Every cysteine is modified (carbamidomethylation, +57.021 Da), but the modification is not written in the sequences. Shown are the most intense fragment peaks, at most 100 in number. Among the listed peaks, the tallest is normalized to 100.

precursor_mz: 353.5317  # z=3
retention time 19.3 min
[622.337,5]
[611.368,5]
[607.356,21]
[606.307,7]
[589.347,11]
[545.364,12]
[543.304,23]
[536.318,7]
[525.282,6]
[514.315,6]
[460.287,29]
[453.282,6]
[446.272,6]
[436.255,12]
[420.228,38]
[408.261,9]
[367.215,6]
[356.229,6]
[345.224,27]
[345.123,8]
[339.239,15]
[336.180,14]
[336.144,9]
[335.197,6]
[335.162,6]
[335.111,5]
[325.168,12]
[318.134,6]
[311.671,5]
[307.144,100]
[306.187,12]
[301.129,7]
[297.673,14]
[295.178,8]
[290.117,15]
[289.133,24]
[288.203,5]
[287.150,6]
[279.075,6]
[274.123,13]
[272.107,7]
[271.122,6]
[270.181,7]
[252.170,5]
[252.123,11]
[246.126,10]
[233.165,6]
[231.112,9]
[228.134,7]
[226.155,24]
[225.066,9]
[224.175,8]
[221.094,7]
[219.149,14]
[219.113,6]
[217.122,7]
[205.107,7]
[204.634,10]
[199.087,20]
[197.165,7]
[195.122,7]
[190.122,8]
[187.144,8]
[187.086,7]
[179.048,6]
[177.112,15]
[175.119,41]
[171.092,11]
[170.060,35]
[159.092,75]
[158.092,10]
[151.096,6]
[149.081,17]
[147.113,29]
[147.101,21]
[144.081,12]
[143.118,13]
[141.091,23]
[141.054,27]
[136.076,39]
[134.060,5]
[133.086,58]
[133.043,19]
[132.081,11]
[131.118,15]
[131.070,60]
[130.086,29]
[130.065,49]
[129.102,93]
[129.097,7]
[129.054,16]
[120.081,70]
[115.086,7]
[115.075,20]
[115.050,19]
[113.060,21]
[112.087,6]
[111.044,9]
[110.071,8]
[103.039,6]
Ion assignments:
y1 147.113
y2 307.144
y3 420.228
y4 606.307
b2 226.155
b3 339.239
b4 453.282
y1-H2O 129.102
y1-NH3 130.086
y2-H2O 289.133
y2-NH3 290.117
b4-NH3 436.255
b5-NH3 622.337
b5-NH3^2+ 311.671
internal-KIN 356.229
immonium C(cam) 133.043
immonium W 159.092
Top candidate: PKINWICK
Conf.: 0.99
Explained intensity: 30%
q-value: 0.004
From protein: Large ribosomal subunit protein eL15 (RpL15, O17445)
Location: 146-153
Species: Drosophila melanogaster
Neutral mass: 1057.573 Da
Specificity: one end was not made by the enzyme
Residues whose order the peaks leave open: P1-K2

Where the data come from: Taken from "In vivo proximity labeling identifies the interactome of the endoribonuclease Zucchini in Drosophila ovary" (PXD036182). The sample was prepared from Drosophila melanogaster. Recorded for this sample: material: ovary; extract: streptavidin-enriched biotinylated peptides. The digest was prepared with trypsin. Data were collected with HCD fragmentation on Orbitrap Eclipse.